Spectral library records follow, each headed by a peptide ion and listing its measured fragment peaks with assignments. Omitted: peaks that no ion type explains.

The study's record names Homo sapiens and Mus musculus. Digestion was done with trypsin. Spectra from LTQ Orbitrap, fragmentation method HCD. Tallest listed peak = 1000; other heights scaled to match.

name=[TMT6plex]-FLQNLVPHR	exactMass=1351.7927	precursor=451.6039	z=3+
MZ  Height  ion
110.071  85  imm H
158.092  65  y1-NH3
175.119  638  y1
205.118  93  y3 2+
207.124  53  int. PH-CO
230.170  193  intact tag
235.119  280  int. PH
295.151  144  y2-NH3
312.177  153  y2
349.243  123  a1
377.238  614  b1
391.219  39  y3-H2O
392.203  160  y3-NH3
409.230  1000  y3
462.327  104  a2
490.322  630  b2
508.298  209  y4
590.385  105  a3
618.380  674  b3
621.381  49  y5
704.427  183  a4
715.396  69  b4-NH3
732.423  816  b4
735.424  48  y6
817.511  70  a5
845.505  73  b5
Confidence: 0.99

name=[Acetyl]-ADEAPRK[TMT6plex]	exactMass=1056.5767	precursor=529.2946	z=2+
MZ  Height  ion
114.055  146  b1
217.082  114  int. DE-CO
229.082  604  b2
230.170  900  intact tag
245.076  706  int. DE
342.223  137  y4-NH3 2+
350.736  577  y4 2+
358.124  358  b3
376.275  594  y1
406.253  122  y5-H2O 2+
415.258  875  y5 2+
515.350  184  y2-NH3
612.402  1000  y3-NH3
682.314  89  b6
683.439  270  y4-NH3
Confidence: 0.95

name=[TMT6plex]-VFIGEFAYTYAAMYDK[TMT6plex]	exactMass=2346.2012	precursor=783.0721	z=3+
MZ  Height  ion
120.080  430  imm F
136.075  586  imm Y
230.170  1000  intact tag
329.238  85  b1
376.275  812  y1
476.307  142  b2
491.302  212  y2
589.391  128  b3
654.365  236  y3
775.454  574  b5
785.406  152  y4
856.443  136  y5
922.522  265  b6
993.559  397  b7
1239.657  80  b9-H2O
Confidence: 0.99

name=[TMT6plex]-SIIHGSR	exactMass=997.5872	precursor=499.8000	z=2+
MZ  Height  ion
110.071  948  imm H
112.087  71  imm R-NH3
158.092  197  y1-NH3
175.119  395  y1
195.087  79  int. HG
230.170  482  intact tag
245.124  124  y2-NH3
262.151  1000  y2
289.207  99  a1
317.202  342  b1
340.718  82  b4 2+
402.291  78  a2
430.286  270  b2
439.204  89  y4-NH3
456.231  62  y4
543.370  335  b3
Confidence: 0.99

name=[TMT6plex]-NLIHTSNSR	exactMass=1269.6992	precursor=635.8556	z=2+
MZ  Height  ion
110.071  602  imm H
112.087  92  imm R-NH3
158.092  175  y1-NH3
175.118  533  y1
221.103  96  int. HT-H2O
230.169  901  intact tag
239.113  301  int. HT
245.124  112  y2-NH3
251.150  134  int. IH
262.150  103  y2
316.217  175  a1
344.212  832  b1
354.224  216  b4 2+
359.166  108  y3-NH3
404.747  115  b5 2+
429.302  409  a2
457.296  1000  b2
463.225  191  y4
542.385  158  a3
564.271  262  y5
570.380  950  b3
679.442  100  a4
684.303  148  y6-NH3
701.329  420  y6
707.438  205  b4
814.412  234  y7
927.498  211  y8
Confidence: 0.99